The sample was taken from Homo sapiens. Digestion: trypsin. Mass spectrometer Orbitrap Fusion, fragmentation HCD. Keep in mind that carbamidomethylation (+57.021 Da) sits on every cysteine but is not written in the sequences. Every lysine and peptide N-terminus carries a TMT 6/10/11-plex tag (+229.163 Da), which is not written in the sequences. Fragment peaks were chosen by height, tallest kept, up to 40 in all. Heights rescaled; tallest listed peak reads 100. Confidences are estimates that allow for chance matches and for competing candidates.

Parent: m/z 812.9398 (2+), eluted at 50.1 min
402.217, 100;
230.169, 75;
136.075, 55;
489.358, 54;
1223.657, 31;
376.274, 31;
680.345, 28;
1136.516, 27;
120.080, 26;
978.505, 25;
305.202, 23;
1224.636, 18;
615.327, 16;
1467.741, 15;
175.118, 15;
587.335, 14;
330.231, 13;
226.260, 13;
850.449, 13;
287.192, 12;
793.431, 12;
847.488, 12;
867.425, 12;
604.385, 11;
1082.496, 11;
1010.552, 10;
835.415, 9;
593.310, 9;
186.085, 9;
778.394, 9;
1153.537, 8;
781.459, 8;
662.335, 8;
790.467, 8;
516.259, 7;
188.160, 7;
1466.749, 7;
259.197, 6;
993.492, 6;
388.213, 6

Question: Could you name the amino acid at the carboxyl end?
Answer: Lysine, symbol K.

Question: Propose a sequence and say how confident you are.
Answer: GN(+0.98)GGVYGWDLK (confidence 99%)

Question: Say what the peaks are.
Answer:
ion	m/z
y1	376.274
y2	489.358
y3	604.385
y4	790.467
y5	847.488
y6	1010.552
y9	1223.657
b1	287.192
b2	402.217
b4	516.259
b5	615.327
b6	778.394
b7	835.415
b9	1136.516
a1	259.197
a5	587.335
Y immonium	136.075
whole tag	230.169

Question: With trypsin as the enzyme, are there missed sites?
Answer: None were missed.

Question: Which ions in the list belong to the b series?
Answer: b1, b2, b4, b5, b6, b7 and b9.

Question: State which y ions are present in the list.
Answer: y1, y2, y3, y4, y5, y6 and y9.